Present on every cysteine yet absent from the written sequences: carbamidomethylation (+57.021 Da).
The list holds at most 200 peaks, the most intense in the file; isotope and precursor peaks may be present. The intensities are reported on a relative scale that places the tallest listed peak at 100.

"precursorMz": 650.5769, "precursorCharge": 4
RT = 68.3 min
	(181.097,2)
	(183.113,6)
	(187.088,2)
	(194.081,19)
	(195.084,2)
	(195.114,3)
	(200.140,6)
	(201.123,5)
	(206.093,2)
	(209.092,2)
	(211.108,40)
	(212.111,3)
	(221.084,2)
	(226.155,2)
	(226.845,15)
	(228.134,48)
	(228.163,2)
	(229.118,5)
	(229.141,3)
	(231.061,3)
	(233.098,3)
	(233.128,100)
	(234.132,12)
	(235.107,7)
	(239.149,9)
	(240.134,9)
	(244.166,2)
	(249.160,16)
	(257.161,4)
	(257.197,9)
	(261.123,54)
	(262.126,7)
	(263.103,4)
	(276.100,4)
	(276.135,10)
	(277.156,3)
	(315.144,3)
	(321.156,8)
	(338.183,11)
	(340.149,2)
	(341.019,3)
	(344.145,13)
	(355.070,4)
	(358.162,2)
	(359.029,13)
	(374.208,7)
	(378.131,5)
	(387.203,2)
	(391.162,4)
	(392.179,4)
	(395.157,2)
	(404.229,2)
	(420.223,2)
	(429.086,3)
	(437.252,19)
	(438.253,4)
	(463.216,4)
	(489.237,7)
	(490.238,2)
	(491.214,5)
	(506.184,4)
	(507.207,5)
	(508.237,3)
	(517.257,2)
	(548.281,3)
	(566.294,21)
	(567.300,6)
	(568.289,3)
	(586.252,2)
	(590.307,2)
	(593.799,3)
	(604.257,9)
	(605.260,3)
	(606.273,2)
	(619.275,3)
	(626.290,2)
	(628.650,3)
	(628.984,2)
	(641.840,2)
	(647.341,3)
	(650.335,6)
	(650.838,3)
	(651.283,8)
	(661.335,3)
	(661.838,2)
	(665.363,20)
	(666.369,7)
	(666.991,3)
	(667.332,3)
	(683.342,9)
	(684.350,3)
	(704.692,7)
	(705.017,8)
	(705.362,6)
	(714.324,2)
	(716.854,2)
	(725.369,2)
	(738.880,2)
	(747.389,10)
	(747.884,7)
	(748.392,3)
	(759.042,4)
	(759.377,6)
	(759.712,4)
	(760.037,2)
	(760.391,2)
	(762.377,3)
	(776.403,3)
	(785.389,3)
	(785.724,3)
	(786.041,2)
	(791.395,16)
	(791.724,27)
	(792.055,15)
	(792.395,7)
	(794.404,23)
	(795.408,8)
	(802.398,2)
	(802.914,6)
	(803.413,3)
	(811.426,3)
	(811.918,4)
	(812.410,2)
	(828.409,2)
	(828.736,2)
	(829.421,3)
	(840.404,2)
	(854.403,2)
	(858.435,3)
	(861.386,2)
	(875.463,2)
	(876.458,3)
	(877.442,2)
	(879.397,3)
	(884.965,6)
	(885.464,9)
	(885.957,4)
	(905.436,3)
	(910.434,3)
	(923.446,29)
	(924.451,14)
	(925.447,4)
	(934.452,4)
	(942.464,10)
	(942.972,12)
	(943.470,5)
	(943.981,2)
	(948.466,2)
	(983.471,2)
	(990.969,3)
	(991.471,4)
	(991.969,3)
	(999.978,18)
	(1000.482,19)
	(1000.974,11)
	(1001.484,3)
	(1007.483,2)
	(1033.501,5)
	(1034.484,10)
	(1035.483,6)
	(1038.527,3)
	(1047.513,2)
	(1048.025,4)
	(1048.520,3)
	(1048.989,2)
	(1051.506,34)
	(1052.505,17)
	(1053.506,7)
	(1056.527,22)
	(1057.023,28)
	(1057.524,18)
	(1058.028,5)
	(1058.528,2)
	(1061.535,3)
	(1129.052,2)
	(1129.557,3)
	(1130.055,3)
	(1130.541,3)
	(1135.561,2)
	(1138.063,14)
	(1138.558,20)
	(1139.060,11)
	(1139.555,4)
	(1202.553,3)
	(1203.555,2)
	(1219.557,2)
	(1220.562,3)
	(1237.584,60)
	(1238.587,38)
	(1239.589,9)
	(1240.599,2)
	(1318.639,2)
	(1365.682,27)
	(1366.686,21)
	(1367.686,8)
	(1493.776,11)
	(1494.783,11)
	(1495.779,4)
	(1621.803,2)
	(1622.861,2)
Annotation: y2 +YR 338.183; y3 +V 437.252; y4 +E 566.294; y5 +V 665.363; y6 +E 794.404; y7 +E 923.446; y8 +Q 1051.506; y9 +W 1237.584; y10 +K 1365.682; y10(2+) 683.342; y11 +K 1493.776; y11(2+) 747.389; y12(2+) +Q 811.426; y13(2+) +F 884.965; y13(3+) 590.307; y14(2+) +D 942.464; y14(3+) 628.650; y15(2+) +D 999.978; y15(3+) 666.991; y16(2+) +L 1056.527; y16(3+) 704.692; y17(2+) +Y 1138.063; y17(3+) 759.042; y18(3+) +P 791.395; y18(4+) 593.799; b2 +VQ 228.134; y2-17 321.156; y3-17 420.223; y4-18 548.281; y6-18 776.403; y7-18 905.436; y8-18 1033.501; y8-17 1034.484; y8-18(2+) 517.257; y9-17 1220.562; y11-17(2+) 738.880; y12-17(2+) 802.914; y15-18(2+) 990.969; y15-17(2+) 991.471; y16-18(2+) 1047.513; y16-17(2+) 1048.025; y17-18(2+) 1129.052; y17-17(2+) 1129.557; b2-17 211.108; a2 200.140; internal LD-28 201.123; internal LD 229.118; internal DD 231.061; internal PY-28 233.128; internal DF-28 235.107; internal YL-28 249.160; internal QK 257.161; internal KK 257.197; internal PY 261.123; internal DF 263.103; internal FQ 276.135; internal YL 277.156; internal WQ 315.144; internal EEV-18 340.149; internal LDD 344.145; internal EEV 358.162; internal PYL 374.208; internal DDF 378.131; internal DFQ 391.162; internal YLD 392.179; internal FQK 404.229; internal PYLD 489.237; internal LDDF 491.214; internal YLDD 507.207; b2-17 iso1 212.111; internal PY-28 iso1 234.132; internal PY iso1 262.126; y3 iso1 438.253; internal PYLD iso1 490.238; y4 iso1 567.300; y14(3+) iso1 628.984; y5 iso1 666.369; y11(2+) iso1 747.884; y11(2+) iso2 748.392; y17(3+) iso1 759.377; y17(3+) iso2 759.712; y18(3+) iso1 791.724; y18(3+) iso2 792.055; y18(3+) iso3 792.395; y6 iso1 795.408; y12-17(2+) iso1 803.413; y13(2+) iso1 885.464; y13(2+) iso2 885.957; y7 iso1 924.451; y7 iso2 925.447; y14(2+) iso1 942.972; y14(2+) iso2 943.470; y15-17(2+) iso1 991.969; y15(2+) iso1 1000.482; y8-17 iso1 1035.483; y16-17(2+) iso1 1048.520; y8 iso1 1052.505; y8 iso2 1053.506; y16(2+) iso1 1057.023; y16(2+) iso2 1057.524; y16(2+) iso3 1058.028; y17-17(2+) iso1 1130.055; y17(2+) iso1 1138.558; y17(2+) iso2 1139.060; y17(2+) iso3 1139.555; y9 iso1 1238.587; y9 iso2 1239.589; y9 iso3 1240.599; y10 iso1 1366.686; y10 iso2 1367.686; y11 iso1 1494.783; y11 iso2 1495.779
Ranking:
1. VQPYLDDFQKKWQEEVEVYR (99%)
Mods: none | Chemical formula: C120H175N29O36 | Calculated monoisotopic mass: 2598.2755 Da | Error: +1.2 ppm | Neutral mass: 2598.278 Da | Order not fixed by the main ion series: V1-Q2, Y19-R20

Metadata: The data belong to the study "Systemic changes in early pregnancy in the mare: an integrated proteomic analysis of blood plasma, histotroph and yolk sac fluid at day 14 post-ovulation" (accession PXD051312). The sample was obtained from Equus caballus. Sample details: health: non-pregnant; time: day 14 post-ovulation. Protein digestion was performed with trypsin. Fragmentation technique: HCD.